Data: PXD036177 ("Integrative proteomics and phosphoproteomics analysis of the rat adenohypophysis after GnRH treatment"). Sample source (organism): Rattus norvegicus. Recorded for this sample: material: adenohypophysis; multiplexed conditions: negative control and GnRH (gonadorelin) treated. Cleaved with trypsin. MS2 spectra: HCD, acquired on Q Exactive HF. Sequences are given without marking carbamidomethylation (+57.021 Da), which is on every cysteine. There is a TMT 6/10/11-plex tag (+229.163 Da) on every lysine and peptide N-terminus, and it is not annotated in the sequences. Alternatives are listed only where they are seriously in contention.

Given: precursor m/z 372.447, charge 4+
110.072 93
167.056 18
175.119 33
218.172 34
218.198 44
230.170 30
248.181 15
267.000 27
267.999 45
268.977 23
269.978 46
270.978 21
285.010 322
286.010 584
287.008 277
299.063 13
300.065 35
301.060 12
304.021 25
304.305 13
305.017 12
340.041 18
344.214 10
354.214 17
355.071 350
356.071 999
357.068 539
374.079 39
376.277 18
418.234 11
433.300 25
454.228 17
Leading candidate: MGHAHSGM[+15.9949]GK
Reliability: strong, 85%
Alternatives: M[+15.9949]GHAHSGMGK (very weak, 5%)
Modified residues: oxidation on M8; Formula: C56[13C]8H105N17[15N]2O17S2; Calculated monoisotopic mass: 1485.7586 Da; Intensity explained: 5%; Backbone bonds with an ion: 4 of 9; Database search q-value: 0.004; From protein: Synapsin-1 (Syn1, P09951); Location: 270-279; Protein's organism: Rattus norvegicus; Precursor neutral mass: 1485.759 Da; Order not shown by the fragments: M1-G2, H3-G7
Ion assignments, assuming the first:
mz,ion
110.072,imm. H
230.170,tag ion
376.277,y1
418.234,b2
433.300,y2
454.228,b7++